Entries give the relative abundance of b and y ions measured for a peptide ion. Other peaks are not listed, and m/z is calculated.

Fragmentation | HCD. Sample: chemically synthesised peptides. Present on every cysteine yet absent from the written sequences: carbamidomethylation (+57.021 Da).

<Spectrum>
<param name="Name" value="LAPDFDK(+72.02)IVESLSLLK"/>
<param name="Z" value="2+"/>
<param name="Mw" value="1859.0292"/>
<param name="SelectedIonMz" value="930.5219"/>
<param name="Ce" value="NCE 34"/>
<mass>888.540 1001.624 789.472 147.113 660.429 460.313 1316.767 838.461 1201.740 1463.836 185.128 260.197</mass>
<height>100 67 54 43 39 38 31 28 25 21 20 13</height>
<ion>"y8" "y9" "y7" "y1" "y6" "y4" "y11" "y14^2" "y10" "y12" "b2" "y2"</ion>
</Spectrum>

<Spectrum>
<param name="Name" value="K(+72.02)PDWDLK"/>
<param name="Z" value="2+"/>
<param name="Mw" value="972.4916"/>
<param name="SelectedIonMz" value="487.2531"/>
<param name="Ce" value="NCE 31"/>
<mass>773.383 260.197 147.113 714.309 676.330 561.303 298.176 413.203 375.224 599.282 387.195 414.200 827.393 281.155 357.658 300.145</mass>
<height>100 78 62 41 30 26 24 18 17 10 10 8 8 4 2 2</height>
<ion>"y6" "y2" "y1" "b5" "y5" "y4" "b2" "b3" "y3" "b4" "y6^2" "b6^2" "b6" "y4^2" "b5^2" "b4^2"</ion>
</Spectrum>

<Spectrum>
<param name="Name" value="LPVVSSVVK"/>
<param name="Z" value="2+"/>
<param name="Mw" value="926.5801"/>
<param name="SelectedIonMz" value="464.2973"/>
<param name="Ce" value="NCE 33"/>
<mass>618.382 407.755 147.113 717.451 519.314 814.503 211.144 246.181 432.282 310.213 345.250</mass>
<height>100 80 73 59 31 26 23 17 7 6 5</height>
<ion>"y6" "y8^2" "y1" "y7" "y5" "y8" "b2" "y2" "y4" "b3" "y3"</ion>
</Spectrum>

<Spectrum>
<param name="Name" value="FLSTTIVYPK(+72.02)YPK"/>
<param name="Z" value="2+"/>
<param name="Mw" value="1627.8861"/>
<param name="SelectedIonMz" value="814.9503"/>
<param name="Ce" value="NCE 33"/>
<mass>704.398 867.461 966.529 261.160 407.229 1079.614 244.166 147.113 1368.741 1281.709 1180.661 348.192 607.345</mass>
<height>100 69 47 46 36 30 27 19 14 13 13 11 8</height>
<ion>"y5" "y6" "y7" "b2" "y3" "y8" "y2" "y1" "y11" "y10" "y9" "b3" "y4"</ion>
</Spectrum>

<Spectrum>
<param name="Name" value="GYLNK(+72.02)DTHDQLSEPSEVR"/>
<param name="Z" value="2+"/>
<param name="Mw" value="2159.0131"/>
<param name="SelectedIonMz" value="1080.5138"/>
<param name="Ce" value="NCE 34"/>
<mass>587.315 1159.559 803.389 1044.532 274.187 175.119 1512.693 1397.666 1296.618 916.473 913.929 716.357 970.471 1244.554 1116.496 856.908 221.092 648.335 699.336 1001.469 1444.670 448.219 334.176</mass>
<height>100 41 41 37 33 32 29 29 27 23 23 15 14 13 13 12 11 9 9 8 7 6 6</height>
<ion>"y5" "y10" "y7" "y9" "y2" "y1" "y13" "y12" "y11" "y8" "y15^2" "y6" "y16^2" "b10" "b9" "y14^2" "b2" "b5" "y12^2" "b8" "b12" "b4" "b3"</ion>
</Spectrum>

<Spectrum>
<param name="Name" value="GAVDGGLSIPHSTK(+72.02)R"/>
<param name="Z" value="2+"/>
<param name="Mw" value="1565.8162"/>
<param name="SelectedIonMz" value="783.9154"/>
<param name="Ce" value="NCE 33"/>
<mass>797.426 997.543 1339.696 1224.670 910.510 563.315 175.119 1167.648 1110.627 700.374 343.161 228.134 670.352 657.320 476.283 612.838 129.066 570.288 375.235 457.204 719.886 499.275 400.183 584.328 1004.516 555.817 770.404 455.759 1438.765 1091.548 755.405</mass>
<height>100 28 16 12 10 8 6 6 5 5 5 3 3 3 3 3 2 2 2 2 2 1 1 1 1 1 1 1 1 1 1</height>
<ion>"y6" "y8" "y12" "y11" "y7" "y4" "y1" "y10" "y9" "y5" "b4" "b3" "y12^2" "b8" "y3" "y11^2" "b2" "b7" "y2" "b6" "y13^2" "y8^2" "b5" "y10^2" "b11" "y9^2" "b9" "y7^2" "y13" "b12" "y14^2"</ion>
</Spectrum>

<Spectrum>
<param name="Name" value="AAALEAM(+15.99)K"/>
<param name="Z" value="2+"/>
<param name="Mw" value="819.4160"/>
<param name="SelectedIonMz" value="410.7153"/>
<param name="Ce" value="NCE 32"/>
<mass>143.081 678.349 494.228 607.312 214.119 365.185 294.148 304.160 749.386 147.113 375.197 527.282 327.203 339.678 674.318</mass>
<height>100 70 46 43 35 28 17 14 12 10 6 3 3 2 1</height>
<ion>"b2" "y6" "y4" "y5" "b3" "y3" "y2" "y5^2" "y7" "y1" "y7^2" "b6" "b4" "y6^2" "b7"</ion>
</Spectrum>

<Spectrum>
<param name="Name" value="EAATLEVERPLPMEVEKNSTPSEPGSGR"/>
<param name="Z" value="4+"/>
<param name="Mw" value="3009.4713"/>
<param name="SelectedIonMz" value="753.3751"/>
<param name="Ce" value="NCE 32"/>
<mass>786.374 473.247 937.471 843.409 974.454 201.087 237.127 787.376 393.691 376.194 373.172 689.321 175.119 887.422 272.124 833.429 1346.660 927.120 602.289 232.140 913.792 319.172 719.374 842.415 783.895 766.378 1084.542 1062.536 1665.852 1113.060 1088.497 999.511 548.785 188.601</mass>
<height>100 91 63 62 41 41 40 33 23 22 20 19 17 16 11 7 7 6 6 4 4 4 3 3 2 2 2 2 2 2 1 1 1 1</height>
<ion>"y8" "y5" "y26^3" "b8" "y10" "b2" "y5^2" "y15^2" "y8^2" "y4" "b4" "y7" "y1" "y9" "b3" "b15^2" "b25^2" "b26^3" "y6" "y2" "y25^3" "y3" "b13^2" "y23^3" "b14^2" "y21^3" "y20^2" "b19^2" "b15" "b20^2" "y11" "b9" "b10^2" "y4^2"</ion>
</Spectrum>

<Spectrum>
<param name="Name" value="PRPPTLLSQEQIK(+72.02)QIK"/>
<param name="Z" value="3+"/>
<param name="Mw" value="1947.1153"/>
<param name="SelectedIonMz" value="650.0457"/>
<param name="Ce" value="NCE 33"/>
<mass>662.398 588.372 775.482 958.557 254.161 701.456 829.514 147.113 1173.647 549.314 388.245 388.255 260.197 1086.615 1119.616 862.515 331.703 990.573 624.341 560.311 431.761 1247.674 495.790 847.988 275.161 1286.731 780.941 1360.758 844.970 680.883 351.231 415.261 543.811 351.214</mass>
<height>100 61 53 45 41 35 35 31 29 28 24 24 19 16 14 13 13 13 11 10 10 9 7 5 4 4 4 3 3 3 2 2 1 1</height>
<ion>"b6" "y4" "b7" "y7" "b2" "y5" "y6" "y1" "y9" "b5" "b7^2" "y3" "y2" "y8" "b10" "b8" "b6^2" "b9" "b11^2" "b10^2" "b8^2" "b11" "b9^2" "y14^2" "b5^2" "y10" "b13^2" "b12" "b14^2" "b12^2" "y5^2" "y6^2" "y8^2" "b3"</ion>
</Spectrum>

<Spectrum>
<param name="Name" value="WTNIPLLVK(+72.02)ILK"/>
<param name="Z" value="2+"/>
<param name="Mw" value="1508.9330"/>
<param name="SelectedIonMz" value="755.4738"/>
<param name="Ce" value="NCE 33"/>
<mass>995.686 402.177 288.134 573.397 1222.813 672.465 785.549 898.634 498.347 1108.770 1323.861 147.113 515.261 260.197 373.281</mass>
<height>100 28 19 15 11 10 9 6 5 5 4 4 4 3 2</height>
<ion>"y8" "b3" "b2" "y4" "y10" "y5" "y6" "y7" "y8^2" "y9" "y11" "y1" "b4" "y2" "y3"</ion>
</Spectrum>

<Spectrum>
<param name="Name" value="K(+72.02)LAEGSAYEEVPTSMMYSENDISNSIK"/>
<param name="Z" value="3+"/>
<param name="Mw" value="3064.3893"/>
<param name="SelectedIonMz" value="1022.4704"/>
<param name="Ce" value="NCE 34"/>
<mass>1022.964 314.207 147.113 347.229 461.272 260.197 658.341</mass>
<height>100 31 31 25 14 10 9</height>
<ion>"y18^2" "b2" "y1" "y3" "y4" "y2" "b6"</ion>
</Spectrum>